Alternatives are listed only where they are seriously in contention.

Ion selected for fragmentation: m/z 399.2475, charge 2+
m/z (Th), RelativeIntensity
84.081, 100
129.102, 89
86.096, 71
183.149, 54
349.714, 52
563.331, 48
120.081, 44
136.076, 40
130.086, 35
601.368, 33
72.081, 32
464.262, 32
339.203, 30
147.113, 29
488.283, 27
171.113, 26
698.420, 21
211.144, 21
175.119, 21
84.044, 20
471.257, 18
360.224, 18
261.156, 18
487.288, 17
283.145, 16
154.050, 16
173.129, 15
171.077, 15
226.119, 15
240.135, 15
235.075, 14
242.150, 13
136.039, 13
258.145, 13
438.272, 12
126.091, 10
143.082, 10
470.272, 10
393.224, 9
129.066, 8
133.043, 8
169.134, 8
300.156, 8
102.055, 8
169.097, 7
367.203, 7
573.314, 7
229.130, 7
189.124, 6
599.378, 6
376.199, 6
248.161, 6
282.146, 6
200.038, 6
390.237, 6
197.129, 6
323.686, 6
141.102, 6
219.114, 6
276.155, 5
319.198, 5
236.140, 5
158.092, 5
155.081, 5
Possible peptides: {"VPIQVNK": "99%"}
Molecular formula: C36H64N10O10; Monoisotopic mass: 796.4807 Da; Share of listed intensity explained: 50%; Backbone bonds with an ion: 6 of 6; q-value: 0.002; Neutral mass: 796.480 Da
Assigned peaks: 72.081 immonium V | 84.044 immonium Q-NH3 | 84.081 immonium K-NH3 | 86.096 immonium L/I | 129.102 y1-H2O | 130.086 y1-NH3 | 147.113 y1 | 169.134 a2 | 197.129 b2 | 261.156 y2 | 339.203 int PIQ | 349.714 y6(2+) | 360.224 y3 | 438.272 b4 | 470.272 y4-H2O | 471.257 y4-NH3 | 488.283 y4 | 601.368 y5 | 698.420 y6

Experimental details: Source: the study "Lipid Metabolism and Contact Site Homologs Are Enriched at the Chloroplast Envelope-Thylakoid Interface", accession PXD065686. Source organism: Lathyrus oleraceus. The sample: material: chloroplast membrane fraction; extract: sucrose gradient membrane fraction, in-gel tryptic digest. The sample was digested using trypsin. What were the spectra measured on? Orbitrap Eclipse.